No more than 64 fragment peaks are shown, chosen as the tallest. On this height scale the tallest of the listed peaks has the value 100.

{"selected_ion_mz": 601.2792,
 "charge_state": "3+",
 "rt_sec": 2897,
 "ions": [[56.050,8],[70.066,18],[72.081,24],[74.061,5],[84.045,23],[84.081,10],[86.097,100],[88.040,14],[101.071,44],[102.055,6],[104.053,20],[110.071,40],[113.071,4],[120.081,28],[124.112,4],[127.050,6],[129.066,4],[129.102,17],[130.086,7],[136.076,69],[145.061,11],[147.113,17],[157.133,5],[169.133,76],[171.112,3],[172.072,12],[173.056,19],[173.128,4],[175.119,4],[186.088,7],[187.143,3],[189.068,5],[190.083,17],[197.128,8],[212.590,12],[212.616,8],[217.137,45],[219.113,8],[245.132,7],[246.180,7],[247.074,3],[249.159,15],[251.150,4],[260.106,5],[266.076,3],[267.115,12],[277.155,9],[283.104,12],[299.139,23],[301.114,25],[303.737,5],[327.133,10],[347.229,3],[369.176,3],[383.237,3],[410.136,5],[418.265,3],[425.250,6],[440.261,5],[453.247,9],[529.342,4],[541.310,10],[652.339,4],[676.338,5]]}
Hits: {"DGQLYYMDFQTGHVK": 0.99}
Modifications: none; Elemental formula: C81H116N20O25S; Theoretical neutral mass: 1800.8141 Da; Error: +0.9 ppm; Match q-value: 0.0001; Protein's organism: Fructobacillus tropaeoli; Observed mass: 1800.816 Da; Order taken from the database: D1-G2, L4-Q10
Peak assignments:
- immonium V, 72.081
- y1^2, 74.061
- immonium Q-NH3, 84.045
- immonium K-NH3, 84.081
- immonium L/I, 86.097
- a1, 88.040
- immonium Q, 101.071
- immonium M, 104.053
- immonium H, 110.071
- immonium F, 120.081
- y1-H2O, 129.102
- y1-NH3, 130.086
- immonium Y, 136.076
- a2, 145.061
- y1, 147.113
- b2, 173.056
- GQ internal, 186.088
- y2, 246.180
- MD internal, 247.074
- LY-CO internal, 249.159
- LY internal, 277.155
- b3-H2O, 283.104
- YY-CO internal, 299.139
- b3, 301.114
- YY internal, 327.133
- y3, 383.237
- YMD internal, 410.136
- y4, 440.261
- y5, 541.310
- y6-NH3, 652.339

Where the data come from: Sample species: Fructobacillus tropaeoli. Conditions of this sample: strain: CRL 2034; material: cell-free extract; medium: MRSf; time: 24 h growth; extract: size-exclusion chromatography selenium peak fraction, trypsin digest. Protease: trypsin. The peptide ions were fragmented by HCD; the mass spectrometer was Q Exactive HF.